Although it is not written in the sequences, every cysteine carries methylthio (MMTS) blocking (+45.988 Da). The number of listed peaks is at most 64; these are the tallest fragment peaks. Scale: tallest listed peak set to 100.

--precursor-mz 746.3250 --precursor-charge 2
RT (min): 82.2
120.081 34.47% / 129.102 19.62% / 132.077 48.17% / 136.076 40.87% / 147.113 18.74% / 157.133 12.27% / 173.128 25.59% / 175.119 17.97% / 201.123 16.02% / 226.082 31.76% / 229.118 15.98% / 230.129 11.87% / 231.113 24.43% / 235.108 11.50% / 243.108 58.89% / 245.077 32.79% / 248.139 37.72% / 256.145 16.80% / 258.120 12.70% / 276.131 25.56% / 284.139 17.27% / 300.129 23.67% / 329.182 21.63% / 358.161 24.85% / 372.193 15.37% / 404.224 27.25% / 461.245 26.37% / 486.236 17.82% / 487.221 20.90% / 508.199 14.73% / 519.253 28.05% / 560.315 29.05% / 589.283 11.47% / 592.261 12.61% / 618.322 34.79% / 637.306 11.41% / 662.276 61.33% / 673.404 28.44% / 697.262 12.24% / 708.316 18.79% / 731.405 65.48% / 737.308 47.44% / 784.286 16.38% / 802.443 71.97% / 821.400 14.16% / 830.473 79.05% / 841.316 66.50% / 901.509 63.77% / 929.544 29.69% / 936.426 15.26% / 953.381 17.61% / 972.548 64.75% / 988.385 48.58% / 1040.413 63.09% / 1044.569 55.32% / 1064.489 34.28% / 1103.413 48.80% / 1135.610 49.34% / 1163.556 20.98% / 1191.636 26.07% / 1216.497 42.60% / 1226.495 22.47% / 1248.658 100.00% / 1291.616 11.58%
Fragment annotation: [(147.113, "y_1 +K"), (697.262, "y_6"), (784.286, "y_7 +S"), (841.316, "y_8 +G"), (988.385, "y_9 +F"), (1103.413, "y_10 +D"), (276.131, "b_2 +QF"), (129.102, "y_1-H2O"), (258.120, "b_2-H2O"), (372.193, "b_3-NH3"), (486.236, "b_4-H2O"), (487.221, "b_4-NH3"), (248.139, "a_2"), (737.308, "precursor-H2O²⁺"), (120.081, "immonium F")]
Leading candidate: QFLDFGSSNACEK
Probability correct: 90%
PTMs: only the fixed ones
Calculated monoisotopic mass: 1490.6170 Da
Mass error: +12.4 ppm
Matched intensity: 22%
From protein: [Pyruvate dehydrogenase (acetyl-transferring)] kinase isozyme 2, mitochondrial (Pdk2, Q64536)
Species: Rattus norvegicus
Order not fixed by the main ion series: Q1-F2, S8-E12
Likely also present: NQGFDVVLVDTAGR, charge 2, m/z 745.89; its peaks: y_1 175.119, b_2 243.108, b_3 300.129, y_4 404.224, y_5 519.253, y_6 618.322, y_7 731.405, y_8 830.473, y_9 929.544, y_10 1044.569, y_11 1191.636, y_12 1248.658

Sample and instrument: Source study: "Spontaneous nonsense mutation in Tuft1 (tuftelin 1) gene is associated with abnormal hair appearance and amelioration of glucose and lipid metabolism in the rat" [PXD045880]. Sample: Rattus norvegicus. The sample: strain: BXH6 recombinant inbred; material: liver; genotype: wild type. The enzyme used for digestion was trypsin. These are HCD spectra acquired on Orbitrap Exploris 480.